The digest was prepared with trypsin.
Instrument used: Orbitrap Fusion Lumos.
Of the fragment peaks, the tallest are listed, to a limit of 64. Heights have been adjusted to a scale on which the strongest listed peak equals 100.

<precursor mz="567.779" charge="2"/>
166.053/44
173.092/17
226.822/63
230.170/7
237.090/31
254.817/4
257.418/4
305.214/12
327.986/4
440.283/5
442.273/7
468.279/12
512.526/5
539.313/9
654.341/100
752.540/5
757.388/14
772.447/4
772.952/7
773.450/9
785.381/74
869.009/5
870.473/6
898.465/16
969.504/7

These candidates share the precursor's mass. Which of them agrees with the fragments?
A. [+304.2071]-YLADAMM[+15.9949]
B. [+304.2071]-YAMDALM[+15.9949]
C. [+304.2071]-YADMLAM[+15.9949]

Candidate C.

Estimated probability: 99%
Ions assigned:
y1+ 166.053
y2+ 237.090
b1+ 468.279
b2+ 539.313
b3+ 654.341
b4+ 785.381
b5+ 898.465
b6+ 969.504
y2-CH4SO+ 173.092
a1+ 440.283
a4+ 757.388
a5+ 870.473
tag ion 305.214